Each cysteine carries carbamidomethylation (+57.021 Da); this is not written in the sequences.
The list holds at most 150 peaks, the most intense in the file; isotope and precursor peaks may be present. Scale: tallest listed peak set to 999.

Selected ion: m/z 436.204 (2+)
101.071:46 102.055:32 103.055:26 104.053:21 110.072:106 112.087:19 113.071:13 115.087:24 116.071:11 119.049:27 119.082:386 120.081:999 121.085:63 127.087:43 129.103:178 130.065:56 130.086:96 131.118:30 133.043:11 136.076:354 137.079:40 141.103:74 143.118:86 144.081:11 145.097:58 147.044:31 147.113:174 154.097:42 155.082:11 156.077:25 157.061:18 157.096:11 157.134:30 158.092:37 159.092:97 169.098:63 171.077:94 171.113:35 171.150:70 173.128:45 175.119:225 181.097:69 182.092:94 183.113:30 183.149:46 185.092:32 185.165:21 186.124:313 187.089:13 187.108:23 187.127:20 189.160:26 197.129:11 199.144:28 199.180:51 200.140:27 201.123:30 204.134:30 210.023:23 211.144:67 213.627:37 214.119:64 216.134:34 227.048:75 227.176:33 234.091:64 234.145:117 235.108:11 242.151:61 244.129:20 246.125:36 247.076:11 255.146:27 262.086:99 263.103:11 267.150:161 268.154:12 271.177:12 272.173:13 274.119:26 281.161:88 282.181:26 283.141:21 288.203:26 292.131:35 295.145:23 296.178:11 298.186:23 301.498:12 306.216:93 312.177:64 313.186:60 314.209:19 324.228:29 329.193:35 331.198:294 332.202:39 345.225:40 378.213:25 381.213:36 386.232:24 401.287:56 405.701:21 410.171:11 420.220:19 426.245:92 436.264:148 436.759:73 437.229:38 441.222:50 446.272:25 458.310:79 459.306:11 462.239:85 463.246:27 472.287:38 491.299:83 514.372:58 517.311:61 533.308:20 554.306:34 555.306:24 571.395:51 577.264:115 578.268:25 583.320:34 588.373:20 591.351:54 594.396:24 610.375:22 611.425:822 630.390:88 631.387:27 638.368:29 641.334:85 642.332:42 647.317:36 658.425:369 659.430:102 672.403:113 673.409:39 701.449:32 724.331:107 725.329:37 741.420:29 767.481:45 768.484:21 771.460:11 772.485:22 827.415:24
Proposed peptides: {"FFDMPSK": "near certain"}
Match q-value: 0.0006
From protein: dual-specificity kinase (TESK2, A0A8V1A069)
Peak assignments: 147.11 y1+; 234.15 y2+; 331.20 y3+; 462.24 y4+; 577.26 y5+; 724.33 y6+; 295.15 b2+; 410.17 b3+; 129.10 y1-H2O+; 130.09 y1-NH3+; 216.13 y2-H2O+; 313.19 y3-H2O+; 267.15 a2+; 104.05 immonium M; 120.08 immonium F; 121.09 immonium F 13C; 268.15 a2+ 13C; 332.20 y3+ 13C; 463.25 y4+ 13C; 578.27 y5+ 13C; 725.33 y6+ 13C

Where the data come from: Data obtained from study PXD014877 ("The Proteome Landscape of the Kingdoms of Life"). Experimental condition: organism: Gallus gallus; fraction: high-pH fraction 7. The enzyme used for digestion was trypsin. How were the spectra acquired? On Q Exactive, using HCD.